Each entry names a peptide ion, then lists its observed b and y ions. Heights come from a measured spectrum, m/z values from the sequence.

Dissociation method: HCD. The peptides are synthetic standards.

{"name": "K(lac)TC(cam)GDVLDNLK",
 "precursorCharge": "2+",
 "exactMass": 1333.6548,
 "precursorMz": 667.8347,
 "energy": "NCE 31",
 "data": [[147.113, 100, "y1+"], [260.197, 27, "y2+"], [302.171, 88, "b2+"], [317.629, 2, "b5++"], [374.240, 46, "y3+"], [423.705, 10, "b7++"], [489.267, 28, "y4+"], [519.223, 26, "b4+"], [602.351, 50, "y5+"], [701.419, 20, "y6+"], [816.446, 20, "y7+"], [873.468, 70, "y8+"], [1134.546, 16, "y10+"]]}

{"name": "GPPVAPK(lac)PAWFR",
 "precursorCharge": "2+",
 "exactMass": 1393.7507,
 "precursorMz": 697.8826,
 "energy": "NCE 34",
 "data": [[155.081, 28, "b2+"], [175.119, 8, "y1+"], [252.134, 22, "b3+"], [322.187, 2, "y2+"], [351.203, 9, "b4+"], [422.240, 17, "b5+"], [438.740, 1, "y6++"], [487.266, 5, "y7++"], [508.267, 1, "y3+"], [522.785, 1, "y8++"], [579.304, 1, "y4+"], [620.846, 1, "y10++"], [669.372, 4, "y11++"], [676.357, 17, "y5+"], [719.409, 1, "b7+"], [876.473, 3, "y6+"], [973.525, 100, "y7+"], [1044.562, 45, "y8+"], [1143.631, 13, "y9+"], [1240.684, 62, "y10+"]]}

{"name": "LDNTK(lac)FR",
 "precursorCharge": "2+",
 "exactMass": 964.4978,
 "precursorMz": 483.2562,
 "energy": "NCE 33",
 "data": [[175.119, 25, "y1+"], [229.118, 21, "b2+"], [312.179, 2, "y4++"], [322.187, 26, "y2+"], [343.161, 3, "b3+"], [369.201, 1, "y5++"], [396.200, 3, "b6++"], [522.303, 28, "y3+"], [623.351, 29, "y4+"], [737.394, 94, "y5+"], [852.421, 100, "y6+"]]}

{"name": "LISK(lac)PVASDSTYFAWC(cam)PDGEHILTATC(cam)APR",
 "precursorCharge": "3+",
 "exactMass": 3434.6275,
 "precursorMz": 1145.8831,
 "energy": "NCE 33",
 "data": [[175.119, 23, "y1+"], [227.175, 100, "b2+"], [272.172, 39, "y2+"], [314.207, 21, "b3+"], [343.209, 20, "y3+"], [514.324, 11, "b4+"], [1284.568, 10, "y22++"], [1325.663, 10, "y12+"]]}

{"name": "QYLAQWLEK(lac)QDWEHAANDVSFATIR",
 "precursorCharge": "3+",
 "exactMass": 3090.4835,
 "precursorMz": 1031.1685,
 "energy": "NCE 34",
 "data": [[175.119, 44, "y1+"], [288.203, 29, "y2+"], [292.129, 51, "b2+"], [389.251, 14, "y3+"], [405.213, 71, "b3+"], [460.288, 16, "y4+"], [476.250, 16, "b4+"], [604.309, 4, "b5+"], [607.356, 12, "y5+"], [651.333, 24, "y12++"], [694.388, 36, "y6+"], [715.855, 3, "y13++"], [790.388, 4, "b6+"], [793.457, 64, "y7+"], [808.894, 13, "y14++"], [866.408, 11, "y15++"], [908.484, 21, "y8+"], [930.437, 8, "y16++"], [1022.527, 50, "y9+"], [1030.495, 29, "y17++"], [1093.564, 100, "y10+"], [1095.016, 38, "y18++"], [1151.559, 41, "y19++"], [1164.601, 88, "y11+"], [1244.598, 30, "y20++"], [1301.660, 83, "y12+"], [1308.628, 8, "y21++"], [1344.146, 15, "y22++"], [1400.688, 8, "y23++"], [1430.702, 31, "y13+"], [1616.782, 28, "y14+"], [1731.808, 16, "y15+"], [1859.867, 9, "y16+"]]}